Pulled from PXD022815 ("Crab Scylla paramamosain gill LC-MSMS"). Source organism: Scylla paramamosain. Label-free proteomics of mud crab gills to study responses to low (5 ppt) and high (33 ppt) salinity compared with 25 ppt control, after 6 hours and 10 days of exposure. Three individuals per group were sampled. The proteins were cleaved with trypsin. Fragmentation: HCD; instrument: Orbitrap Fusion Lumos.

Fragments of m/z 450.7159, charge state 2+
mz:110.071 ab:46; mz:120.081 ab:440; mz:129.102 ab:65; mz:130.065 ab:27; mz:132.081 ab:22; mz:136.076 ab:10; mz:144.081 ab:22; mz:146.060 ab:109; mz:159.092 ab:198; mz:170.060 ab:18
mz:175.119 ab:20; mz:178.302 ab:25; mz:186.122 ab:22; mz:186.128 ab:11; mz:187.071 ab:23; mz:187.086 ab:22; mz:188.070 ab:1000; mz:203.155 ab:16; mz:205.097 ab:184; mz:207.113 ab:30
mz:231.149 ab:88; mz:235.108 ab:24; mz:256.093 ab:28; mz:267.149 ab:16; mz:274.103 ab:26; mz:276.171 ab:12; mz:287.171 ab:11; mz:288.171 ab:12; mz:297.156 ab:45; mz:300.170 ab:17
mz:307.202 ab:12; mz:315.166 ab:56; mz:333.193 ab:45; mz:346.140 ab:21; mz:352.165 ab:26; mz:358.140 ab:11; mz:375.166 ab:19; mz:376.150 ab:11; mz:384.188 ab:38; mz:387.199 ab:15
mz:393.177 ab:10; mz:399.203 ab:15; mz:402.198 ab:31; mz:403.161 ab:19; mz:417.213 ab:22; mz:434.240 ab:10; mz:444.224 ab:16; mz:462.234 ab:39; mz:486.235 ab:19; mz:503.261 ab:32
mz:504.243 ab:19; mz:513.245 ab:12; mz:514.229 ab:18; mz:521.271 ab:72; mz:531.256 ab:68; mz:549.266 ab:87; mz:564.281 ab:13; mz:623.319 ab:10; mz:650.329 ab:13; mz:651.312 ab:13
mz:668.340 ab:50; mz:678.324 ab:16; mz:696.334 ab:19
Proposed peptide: KGESFFW
P(correct): 98%
Modified residues: none | Error: -0.6 ppm | Share of listed intensity explained: 42% | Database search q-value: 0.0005 | Observed mass: 899.417 Da | Termini: one end was not made by the enzyme | Order not fixed by the main ion series: K1-G2
Matched peaks: imm F 120.081 | imm W 159.092 | b2 186.122 | y1-H2O 187.086 | y1 205.097 | int. GES-H2O 256.093 | int. GES 274.103 | a3 287.171 | b3-H2O 297.156 | b3 315.166 | y2 352.165 | b4-H2O 384.188 | b4 402.198 | a5 521.271 | b5-H2O 531.256 | b5 549.266 | a6 668.340 | b6-H2O 678.324 | b6 696.334